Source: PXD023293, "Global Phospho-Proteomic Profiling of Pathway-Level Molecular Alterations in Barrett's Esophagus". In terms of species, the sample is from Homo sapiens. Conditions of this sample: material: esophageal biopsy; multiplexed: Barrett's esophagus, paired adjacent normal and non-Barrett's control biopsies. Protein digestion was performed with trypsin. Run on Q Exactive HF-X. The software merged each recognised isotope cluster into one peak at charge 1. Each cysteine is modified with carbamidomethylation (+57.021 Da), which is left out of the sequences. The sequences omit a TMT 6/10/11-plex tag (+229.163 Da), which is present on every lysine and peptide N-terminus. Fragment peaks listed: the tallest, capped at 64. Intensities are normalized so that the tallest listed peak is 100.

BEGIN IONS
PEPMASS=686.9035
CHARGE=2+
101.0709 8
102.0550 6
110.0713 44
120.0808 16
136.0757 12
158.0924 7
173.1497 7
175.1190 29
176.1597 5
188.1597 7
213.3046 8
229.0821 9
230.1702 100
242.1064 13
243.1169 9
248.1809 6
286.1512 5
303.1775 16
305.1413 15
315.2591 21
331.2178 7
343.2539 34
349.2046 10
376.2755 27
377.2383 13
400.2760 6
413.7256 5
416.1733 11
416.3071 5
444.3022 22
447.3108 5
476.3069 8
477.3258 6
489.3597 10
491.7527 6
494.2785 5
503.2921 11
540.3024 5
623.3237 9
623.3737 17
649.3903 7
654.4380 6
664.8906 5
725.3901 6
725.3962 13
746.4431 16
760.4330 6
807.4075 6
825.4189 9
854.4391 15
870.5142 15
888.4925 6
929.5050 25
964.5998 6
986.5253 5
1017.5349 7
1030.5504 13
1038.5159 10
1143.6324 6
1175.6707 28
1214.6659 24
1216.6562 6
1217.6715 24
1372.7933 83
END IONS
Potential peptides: {"LTPLSEISQR": 0.99}
Mods: only the fixed ones; Explained intensity: 45%; Protein: Dedicator of cytokinesis protein 9 (DOCK9, Q9BZ29); Protein's organism: Homo sapiens; Precursor neutral mass: 1371.792 Da; Order not fixed by the main ion series: P3-L4, S5-E6, I7-S8
Peak assignments: [(175.12, "y1"), (303.18, "y2"), (503.29, "y4"), (929.51, "y8"), (1030.55, "y9"), (343.25, "b1"), (444.30, "b2"), (654.44, "b4"), (870.51, "b6"), (158.09, "y1-NH3"), (286.15, "y2-NH3"), (315.26, "a1"), (416.31, "a2"), (1372.79, "p"), (540.30, "int. PLSEI"), (101.07, "imm(Q)"), (102.06, "imm(E)"), (230.17, "cleaved tag")]